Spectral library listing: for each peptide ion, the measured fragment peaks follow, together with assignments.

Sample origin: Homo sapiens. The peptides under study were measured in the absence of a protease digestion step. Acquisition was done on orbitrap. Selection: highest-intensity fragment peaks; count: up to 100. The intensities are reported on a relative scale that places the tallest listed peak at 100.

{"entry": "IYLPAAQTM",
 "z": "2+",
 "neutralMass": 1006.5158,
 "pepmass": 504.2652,
 "ions": [[70.065, 10, "imm P"], [72.081, 9], [73.029, 2], [74.061, 19, "imm T"], [84.045, 11, "imm Q-NH3"], [86.097, 100, "imm L/I"], [87.044, 25], [89.060, 17], [101.071, 12, "imm Q"], [103.076, 3], [104.053, 13, "imm M"], [110.072, 3], [113.060, 3], [117.091, 8], [120.081, 31], [129.066, 6], [129.102, 3], [131.070, 12], [133.032, 8], [133.086, 23], [136.076, 34, "imm Y"], [141.102, 5, "internal PA-CO"], [146.201, 2], [147.101, 1], [150.058, 40, "y1"], [155.419, 1], [157.085, 1], [157.097, 1], [166.086, 16], [167.055, 2], [169.097, 12, "internal PA"], [175.096, 12], [177.112, 7], [182.080, 2], [185.091, 1], [190.053, 3], [199.180, 19], [200.103, 7, "internal AQ"], [211.144, 2, "internal LP"], [212.102, 2], [218.159, 6], [219.122, 4], [219.148, 5], [227.175, 13], [240.133, 16, "internal PAA"], [249.160, 58, "a2"], [250.118, 3], [251.105, 31, "y2"], [257.162, 8], [277.154, 57, "b2"], [282.180, 4, "internal LPA"], [299.060, 3], [301.153, 2], [301.656, 3], [304.109, 2], [315.185, 3], [323.562, 2], [325.224, 2], [337.970, 1], [343.143, 2], [344.127, 6], [353.216, 6, "internal LPAA"], [361.152, 7, "y3-H2O"], [368.193, 28, "internal PAAQ"], [371.166, 8], [390.238, 4, "b3"], [398.636, 2], [415.164, 3], [416.035, 3], [417.255, 2], [432.189, 5, "y4-H2O"], [433.181, 2], [445.249, 3], [451.226, 4], [455.765, 2], [459.533, 2], [469.237, 5, "internal PAAQT"], [481.277, 6], [488.282, 3], [516.278, 4], [545.285, 13], [558.327, 9, "b5"], [583.253, 2], [586.298, 3], [599.115, 8], [600.283, 14, "y6-H2O"], [601.265, 3, "y6-NH3"], [602.302, 5], [618.290, 6, "y6"], [619.313, 2], [629.359, 3, "b6"], [644.338, 3], [683.346, 23], [702.371, 13], [713.358, 4, "y7-H2O"], [730.361, 37], [761.339, 12], [782.416, 4], [815.441, 12], [843.434, 4]]}
P(correct): 99%

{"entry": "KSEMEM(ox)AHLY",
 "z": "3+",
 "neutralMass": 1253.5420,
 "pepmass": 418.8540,
 "ions": [[101.070, 5], [102.055, 34, "imm E"], [104.053, 26, "imm M"], [107.049, 10], [110.071, 49, "imm H"], [112.087, 9], [120.080, 24], [129.102, 47], [130.050, 10], [132.102, 6], [136.062, 28], [136.075, 100, "imm Y"], [141.102, 4], [147.043, 4], [149.023, 54], [157.108, 4], [165.054, 27], [166.086, 4], [167.034, 5], [171.113, 2], [173.093, 4, "b3^2+"], [175.119, 8], [182.081, 39, "y1"], [185.091, 2], [189.087, 7], [192.076, 20], [195.077, 4], [195.112, 2], [198.123, 3, "b2-H2O"], [209.103, 31], [213.087, 4], [213.122, 2], [216.134, 4, "b2"], [217.081, 8], [218.026, 6], [223.154, 5], [227.102, 11], [237.090, 4], [248.077, 2], [251.150, 6], [254.160, 2], [261.090, 3], [264.109, 3], [274.422, 2], [277.087, 3], [292.141, 6], [293.651, 4], [295.165, 11, "y2"], [297.155, 3], [304.176, 4], [309.156, 4], [310.139, 3], [314.666, 3], [322.187, 19, "internal AHL"], [326.514, 3], [326.848, 5], [327.163, 5, "b3-H2O"], [328.149, 4, "b3-NH3"], [345.178, 19, "b3"], [356.138, 5, "internal M(ox)AH"], [358.533, 3], [364.543, 10], [370.209, 4], [371.194, 4], [374.195, 3], [388.218, 14], [389.523, 3], [400.220, 7], [401.990, 3], [403.169, 5, "b7-H2O^2+"], [405.224, 4], [417.184, 3], [426.190, 9], [432.224, 14, "y3"], [434.703, 4], [440.186, 5], [441.223, 5], [447.346, 3], [458.207, 4, "b4-H2O"], [467.170, 6], [468.219, 3], [475.553, 3], [476.211, 16, "b4"], [481.955, 3], [495.778, 3], [498.211, 3], [503.260, 20, "y4"], [504.283, 5], [504.795, 3], [539.238, 3], [567.246, 3], [580.248, 4], [605.257, 10, "b5"], [628.309, 3], [632.092, 3], [650.295, 17, "y5"], [688.299, 4, "b6-CH4SO"], [697.326, 6], [705.319, 3], [937.434, 5]]}
P(correct): 99%